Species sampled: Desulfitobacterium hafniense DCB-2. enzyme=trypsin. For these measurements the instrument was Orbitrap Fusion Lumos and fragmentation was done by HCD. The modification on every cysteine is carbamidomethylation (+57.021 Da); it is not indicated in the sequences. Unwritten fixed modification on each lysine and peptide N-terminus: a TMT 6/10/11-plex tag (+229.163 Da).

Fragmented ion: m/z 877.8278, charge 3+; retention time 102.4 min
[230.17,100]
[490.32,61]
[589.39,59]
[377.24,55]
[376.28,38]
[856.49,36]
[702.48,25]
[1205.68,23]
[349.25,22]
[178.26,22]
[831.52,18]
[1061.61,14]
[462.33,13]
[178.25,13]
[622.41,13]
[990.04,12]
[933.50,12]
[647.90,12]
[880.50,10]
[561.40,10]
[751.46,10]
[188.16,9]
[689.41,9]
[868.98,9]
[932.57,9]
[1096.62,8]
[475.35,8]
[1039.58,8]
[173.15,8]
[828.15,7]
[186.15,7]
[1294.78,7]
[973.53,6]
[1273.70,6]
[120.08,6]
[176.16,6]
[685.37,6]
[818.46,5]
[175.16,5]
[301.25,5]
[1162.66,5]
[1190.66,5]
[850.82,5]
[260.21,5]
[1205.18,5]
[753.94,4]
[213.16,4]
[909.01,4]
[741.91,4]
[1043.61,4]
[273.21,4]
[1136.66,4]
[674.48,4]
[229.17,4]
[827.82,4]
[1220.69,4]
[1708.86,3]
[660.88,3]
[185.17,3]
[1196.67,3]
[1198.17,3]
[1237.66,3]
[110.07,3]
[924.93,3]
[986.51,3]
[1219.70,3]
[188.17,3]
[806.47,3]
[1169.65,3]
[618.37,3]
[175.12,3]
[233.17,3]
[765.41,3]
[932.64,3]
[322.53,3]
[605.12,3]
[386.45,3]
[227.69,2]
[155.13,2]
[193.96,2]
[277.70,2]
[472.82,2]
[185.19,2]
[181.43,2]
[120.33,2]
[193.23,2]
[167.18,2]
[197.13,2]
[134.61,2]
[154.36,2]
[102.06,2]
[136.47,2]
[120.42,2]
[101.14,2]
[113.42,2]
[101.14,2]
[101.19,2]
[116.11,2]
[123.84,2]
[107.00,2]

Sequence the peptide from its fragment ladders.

The precursor at m/z 877.8278, charge 3+, has a neutral mass of 2630.462 Da.

y series (read from the C-terminus; start 19.018, water plus a proton):
y1 376.28: +357.26 = K(+229.16)
y2 475.35: +99.07 = V
y3 622.41: +147.06 = F
y4 751.46: +129.05 = E
y5 880.50: +129.04 = E
y7 1294.78: +414.28 = tentatively G + K(+229.16), order unknown
Spacing between the final y ion and MH+: 1336.69 = residues left unassigned

b ladder as read from the N-terminus, with a proton (1.007) as the base:
b1 377.24: +376.23 = F with the terminal +229.16
b2 490.32: +113.08 = L/I
b3 589.39: +99.07 = V
b4 702.48: +113.09 = L/I
b5 831.52: +129.04 = E
b6 932.57: +101.05 = T
b7 1061.61: +129.04 = E
b8 1190.66: +129.05 = E

Across the two ladders, b 1190.66 to the complement of y 1294.78: 147.04 = M(+15.99)

Together the steps give FLVLETEEM[Oxidation]<gap 414.28>EEFVK, with each open stretch written as its mass. L = Leu or Ile.

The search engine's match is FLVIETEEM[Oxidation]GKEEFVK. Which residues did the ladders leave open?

414.28 Da is GK[TMT6plex], whose residues add up to 414.279.
The whole peptide comes to 2630.449 Da, against 2630.462 measured.

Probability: 0.99
Fragment matches: imm E at 102.06 | imm F at 120.08 | internal LV-CO at 185.17 | internal LV at 213.16 | whole tag at 230.17 | a1 at 349.25 | y1 at 376.28 | b1 at 377.24 | a2 at 462.33 | y2 at 475.35 | b2 at 490.32 | a3 at 561.40 | b3 at 589.39 | y3 at 622.41 | y7^2 at 647.90 | a4 at 674.48 | b4 at 702.48 | y4 at 751.46 | b5 at 831.52 | precursor-CH4SO^3 at 856.49 | y5 at 880.50 | b6 at 932.57 | b7-H2O at 1043.61 | b7 at 1061.61 | a8 at 1162.66 | b8 at 1190.66 | b9-CH4SO at 1273.70 | y7 at 1294.78